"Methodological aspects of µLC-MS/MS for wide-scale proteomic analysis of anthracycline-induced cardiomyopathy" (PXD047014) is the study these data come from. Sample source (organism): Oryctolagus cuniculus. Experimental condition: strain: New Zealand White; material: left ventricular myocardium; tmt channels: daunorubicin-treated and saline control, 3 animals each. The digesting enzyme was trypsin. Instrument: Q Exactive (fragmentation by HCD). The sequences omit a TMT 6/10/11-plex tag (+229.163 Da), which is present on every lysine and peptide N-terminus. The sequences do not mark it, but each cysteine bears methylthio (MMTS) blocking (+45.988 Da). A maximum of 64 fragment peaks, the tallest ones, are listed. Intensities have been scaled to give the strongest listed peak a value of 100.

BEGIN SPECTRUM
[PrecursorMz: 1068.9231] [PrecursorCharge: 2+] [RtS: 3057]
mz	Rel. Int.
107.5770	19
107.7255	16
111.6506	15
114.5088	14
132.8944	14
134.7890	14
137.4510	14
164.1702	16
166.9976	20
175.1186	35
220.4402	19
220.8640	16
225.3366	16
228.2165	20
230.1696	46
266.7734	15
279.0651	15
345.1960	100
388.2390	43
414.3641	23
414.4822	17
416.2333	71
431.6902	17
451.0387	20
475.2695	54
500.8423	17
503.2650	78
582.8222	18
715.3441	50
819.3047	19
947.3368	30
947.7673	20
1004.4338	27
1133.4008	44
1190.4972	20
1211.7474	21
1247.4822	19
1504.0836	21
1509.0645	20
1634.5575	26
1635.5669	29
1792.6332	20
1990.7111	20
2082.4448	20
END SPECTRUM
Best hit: DASPDSSDADEMAECYR
How sure: high
Other candidates: -
Modified residues: only the fixed ones; Formula: C81[13C]4H130N21[15N]O36S3; Error: +1.5 ppm; Cleavages seen: 7 of 16; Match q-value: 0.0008; Protein match: Chloride channel CLIC-like protein 1 (CLCC1, G1SIT0); Position in protein: 53-69; Protein's organism: Oryctolagus cuniculus
Peak annotations:
y1+ 175.1186
tag ion 230.1696
b1+ 345.1960
a2+ 388.2390
b2+ 416.2333
a3+ 475.2695
b3+ 503.2650
b5+ 715.3441
y7+ 947.3368
b8+ 1004.4338
y9+ 1133.4008
b10+ 1190.4972
y14+ 1634.5575
y14+ 13C 1635.5669
y16+ 1792.6332